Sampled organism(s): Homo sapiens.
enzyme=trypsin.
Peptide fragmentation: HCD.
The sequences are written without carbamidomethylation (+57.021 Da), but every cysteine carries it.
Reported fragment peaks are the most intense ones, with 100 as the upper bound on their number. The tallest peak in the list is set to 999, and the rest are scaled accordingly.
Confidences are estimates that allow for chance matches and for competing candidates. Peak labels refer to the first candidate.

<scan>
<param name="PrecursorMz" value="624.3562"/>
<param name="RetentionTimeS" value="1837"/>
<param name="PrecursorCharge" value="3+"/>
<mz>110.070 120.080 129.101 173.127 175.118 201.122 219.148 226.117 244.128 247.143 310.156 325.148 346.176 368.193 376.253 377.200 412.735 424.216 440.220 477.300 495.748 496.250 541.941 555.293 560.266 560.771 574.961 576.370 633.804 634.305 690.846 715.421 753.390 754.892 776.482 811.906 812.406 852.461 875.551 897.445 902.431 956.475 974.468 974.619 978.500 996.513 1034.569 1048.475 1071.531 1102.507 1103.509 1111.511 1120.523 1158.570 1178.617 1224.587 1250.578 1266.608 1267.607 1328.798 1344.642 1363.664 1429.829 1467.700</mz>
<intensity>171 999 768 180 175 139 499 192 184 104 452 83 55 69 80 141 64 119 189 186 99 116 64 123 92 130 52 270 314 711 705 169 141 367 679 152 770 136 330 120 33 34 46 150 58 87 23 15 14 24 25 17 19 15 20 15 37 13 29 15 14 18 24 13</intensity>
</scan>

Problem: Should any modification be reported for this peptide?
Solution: Yes. To be listed: biotinylation on K7.

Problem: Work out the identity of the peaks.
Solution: y3 376.25 | y4 477.30 | y5 576.37 | y7 776.48 | y8 875.55 | y9 974.62 | y10 1328.80 | y11 1429.83 | y11^2 715.42 | b7 897.45 | b8 996.51 | y1-H2O 129.10 | b4-H2O 325.15 | b5-H2O 424.22 | b7-H2O^2 440.22 | b8-H2O 978.50 | b10-H2O 1178.62 | internal VTK[+226.0776] 555.29 | internal PTVTK[+226.0776] 753.39 | internal PTVTK[+226.0776]V 852.46

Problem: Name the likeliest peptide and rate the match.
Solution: SGPTVTK[+226.0776]VVTVVTTKK (prob. 85%)

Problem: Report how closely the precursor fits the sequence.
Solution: Since the calculated m/z is 624.3605, the error works out to -6.9 ppm.

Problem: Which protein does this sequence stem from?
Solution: Probable ATP-dependent RNA helicase DDX46 (DDX46, Q7L014), residues 257 to 272.